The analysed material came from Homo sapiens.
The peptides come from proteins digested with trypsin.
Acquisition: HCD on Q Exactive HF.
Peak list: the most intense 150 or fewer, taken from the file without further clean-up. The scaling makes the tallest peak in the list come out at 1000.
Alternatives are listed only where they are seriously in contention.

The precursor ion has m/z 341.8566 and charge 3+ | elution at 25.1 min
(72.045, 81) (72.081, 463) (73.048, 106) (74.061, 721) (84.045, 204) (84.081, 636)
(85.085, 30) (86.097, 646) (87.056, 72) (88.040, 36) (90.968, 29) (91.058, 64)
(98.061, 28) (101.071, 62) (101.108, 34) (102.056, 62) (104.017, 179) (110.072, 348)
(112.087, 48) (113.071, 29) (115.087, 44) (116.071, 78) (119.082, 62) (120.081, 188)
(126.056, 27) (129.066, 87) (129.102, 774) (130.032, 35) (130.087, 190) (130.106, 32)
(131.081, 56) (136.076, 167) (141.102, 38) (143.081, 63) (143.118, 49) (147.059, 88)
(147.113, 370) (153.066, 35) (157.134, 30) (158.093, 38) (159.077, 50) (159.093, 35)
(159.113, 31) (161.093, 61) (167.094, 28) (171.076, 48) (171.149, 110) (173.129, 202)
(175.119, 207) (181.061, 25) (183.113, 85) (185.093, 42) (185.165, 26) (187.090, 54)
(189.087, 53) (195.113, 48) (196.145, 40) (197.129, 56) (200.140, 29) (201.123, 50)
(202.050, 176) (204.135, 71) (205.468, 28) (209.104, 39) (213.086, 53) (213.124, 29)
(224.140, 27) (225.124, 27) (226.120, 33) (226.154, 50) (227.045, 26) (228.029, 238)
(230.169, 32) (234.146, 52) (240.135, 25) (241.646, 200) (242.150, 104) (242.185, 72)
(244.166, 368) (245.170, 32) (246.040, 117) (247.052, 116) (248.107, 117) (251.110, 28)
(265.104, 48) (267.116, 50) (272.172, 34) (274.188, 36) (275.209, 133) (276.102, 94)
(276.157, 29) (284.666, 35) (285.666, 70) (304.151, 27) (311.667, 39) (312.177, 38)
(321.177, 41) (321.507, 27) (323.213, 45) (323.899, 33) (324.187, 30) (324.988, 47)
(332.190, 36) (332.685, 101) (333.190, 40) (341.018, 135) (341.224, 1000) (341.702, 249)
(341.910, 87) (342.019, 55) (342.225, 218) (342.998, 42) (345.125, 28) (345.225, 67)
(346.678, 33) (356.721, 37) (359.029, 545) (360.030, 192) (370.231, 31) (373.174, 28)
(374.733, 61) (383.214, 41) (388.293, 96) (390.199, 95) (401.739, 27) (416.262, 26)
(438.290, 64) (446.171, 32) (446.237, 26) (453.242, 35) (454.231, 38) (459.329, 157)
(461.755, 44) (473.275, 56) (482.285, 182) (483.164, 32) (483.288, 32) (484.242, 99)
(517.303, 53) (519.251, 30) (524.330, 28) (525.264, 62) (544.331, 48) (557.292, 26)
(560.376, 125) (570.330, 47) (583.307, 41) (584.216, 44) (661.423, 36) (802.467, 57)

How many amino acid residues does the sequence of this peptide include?
A total of 9 residues.

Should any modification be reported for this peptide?
Yes: propionamide on C2.

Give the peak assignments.
y1 +K: 147.113
y1^2: 74.061
y2 +K: 275.209
y3 +L: 388.293
y4 +A: 459.329
y4^2: 230.169
y5 +T: 560.376
y6 +T: 661.423
y7^2 +S: 374.733
y8^2 +C(+71.04): 461.755
b2 +TC(+71.04): 276.102
y1-18: 129.102
y1-17: 130.087
y8-17^2: 453.242
b3-18: 345.125
b4-18: 446.171
a2: 248.107
K-17 immonium: 84.081
L/I immonium: 86.097
K immonium: 101.108
K-17 immonium 13C: 85.085
y1-18 13C: 130.106

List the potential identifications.
- TC(+71.04)STTALKK (90%)

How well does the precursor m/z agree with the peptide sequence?
The mass error is +4.8 ppm, as the calculated m/z is 341.8550.

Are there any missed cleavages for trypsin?
1, on the C-terminal side of K8.

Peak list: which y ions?
y1, y2, y3, y4, y5, y6, y7 and y8.